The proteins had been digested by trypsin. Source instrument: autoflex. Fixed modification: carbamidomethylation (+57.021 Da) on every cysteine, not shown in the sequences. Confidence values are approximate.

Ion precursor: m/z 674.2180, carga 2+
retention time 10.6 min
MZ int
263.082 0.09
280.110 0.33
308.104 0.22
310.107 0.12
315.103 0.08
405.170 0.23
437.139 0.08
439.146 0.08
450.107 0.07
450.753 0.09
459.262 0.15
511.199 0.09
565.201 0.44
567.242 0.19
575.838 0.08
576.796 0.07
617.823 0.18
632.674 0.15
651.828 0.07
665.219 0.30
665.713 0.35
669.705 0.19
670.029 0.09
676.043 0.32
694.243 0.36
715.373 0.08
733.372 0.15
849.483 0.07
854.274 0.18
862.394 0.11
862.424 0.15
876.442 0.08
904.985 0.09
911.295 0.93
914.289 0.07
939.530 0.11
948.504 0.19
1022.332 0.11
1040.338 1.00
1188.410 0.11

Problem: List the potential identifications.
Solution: CFEGCECDDR
Probability correct: 0.99

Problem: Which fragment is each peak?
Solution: {"y3": 405.170, "y4": 565.201, "y5": 694.243, "y6": 854.274, "y7": 911.295, "y8": 1040.338, "b2": 308.104, "y8-18": 1022.332, "a2": 280.110, "precursor-18^2": 665.219, "precursor-17^2": 665.713, "int. CEC": 450.107}

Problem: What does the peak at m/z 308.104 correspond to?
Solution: At m/z 308.104 the ion is b2, which denotes the first 2 residues (CF), charge 1+.